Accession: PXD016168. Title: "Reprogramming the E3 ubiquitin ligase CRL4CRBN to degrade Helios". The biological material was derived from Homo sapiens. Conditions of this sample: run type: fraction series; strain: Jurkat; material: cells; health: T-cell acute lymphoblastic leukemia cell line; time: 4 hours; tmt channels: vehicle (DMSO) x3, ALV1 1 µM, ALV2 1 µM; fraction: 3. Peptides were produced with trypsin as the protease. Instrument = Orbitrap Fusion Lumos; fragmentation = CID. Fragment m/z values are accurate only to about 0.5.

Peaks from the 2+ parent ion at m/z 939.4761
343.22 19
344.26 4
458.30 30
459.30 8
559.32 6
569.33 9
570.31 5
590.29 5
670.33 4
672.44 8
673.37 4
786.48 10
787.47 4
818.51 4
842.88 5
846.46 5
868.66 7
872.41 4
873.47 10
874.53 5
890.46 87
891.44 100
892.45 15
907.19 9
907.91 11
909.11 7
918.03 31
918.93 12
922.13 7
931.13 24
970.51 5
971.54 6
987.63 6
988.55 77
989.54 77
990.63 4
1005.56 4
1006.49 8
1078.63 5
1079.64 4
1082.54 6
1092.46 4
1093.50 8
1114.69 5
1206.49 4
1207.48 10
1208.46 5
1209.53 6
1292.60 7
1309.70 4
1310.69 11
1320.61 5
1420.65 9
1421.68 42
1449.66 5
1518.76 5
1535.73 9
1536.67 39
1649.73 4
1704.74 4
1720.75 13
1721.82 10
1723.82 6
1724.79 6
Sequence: (tmt)-IDTLNSDGYTPEPAR - 0.99
Theoretical neutral mass: 1876.9370 Da | Matched intensity: 38% | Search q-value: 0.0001 | Precursor neutral mass: 1876.938 Da
Peak assignments: 343.22 -> y3 or b1; 458.30 -> b2; 459.30 -> b2+i; 559.32 -> b3; 569.33 -> y5; 670.33 -> y6; 672.44 -> b4; 673.37 -> b4+i; 786.48 -> b5; 787.47 -> b5+i; 872.41 -> y8-H2O; 873.47 -> b6; 874.53 -> b6+i; 890.46 -> y8; 970.51 -> b7-H2O; 971.54 -> b7-NH3; 988.55 -> b7; 1005.56 -> y9; 1092.46 -> y10; 1206.49 -> y11; 1292.60 -> b10-NH3; 1309.70 -> b10; 1420.65 -> y13; 1535.73 -> y14 or b12